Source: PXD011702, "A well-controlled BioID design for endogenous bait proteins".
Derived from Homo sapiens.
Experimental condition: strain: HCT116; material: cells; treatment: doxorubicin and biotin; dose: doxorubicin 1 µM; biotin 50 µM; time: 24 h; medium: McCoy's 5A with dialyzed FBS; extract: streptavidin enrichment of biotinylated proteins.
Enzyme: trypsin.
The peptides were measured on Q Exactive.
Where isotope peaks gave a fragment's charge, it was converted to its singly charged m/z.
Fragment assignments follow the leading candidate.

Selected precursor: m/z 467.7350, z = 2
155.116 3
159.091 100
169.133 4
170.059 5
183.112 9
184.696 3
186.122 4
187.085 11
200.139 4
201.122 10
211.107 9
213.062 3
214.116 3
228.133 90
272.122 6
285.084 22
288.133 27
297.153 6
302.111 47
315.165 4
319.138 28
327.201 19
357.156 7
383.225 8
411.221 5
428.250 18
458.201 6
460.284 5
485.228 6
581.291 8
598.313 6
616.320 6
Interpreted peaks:
159.091  immonium W
183.112  internal-VT-H2O
186.122  internal-NV-CO
200.139  a2
201.122  internal-VT
211.107  b2-NH3
214.116  internal-NV
228.133  b2
288.133  internal-TW
297.153  internal-NVT-H2O
302.111  y2-NH3
315.165  internal-NVT
319.138  y2
327.201  b3
411.221  b4-NH3
428.250  b4
598.313  b6-H2O
616.320  b6
Peptide: LNVTSTWN
ID confidence: 90%
PTMs: none; Formula: C41H63N11O14; Calculated mass: 933.4556 Da; Mass error: -0.2 ppm; Explained intensity: 80%; Bond coverage: 4 of 7; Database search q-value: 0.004; Taxon: Homo sapiens; Precursor neutral mass: 933.455 Da; Order not shown by the fragments: L1-N2, S5-T6, W7-N8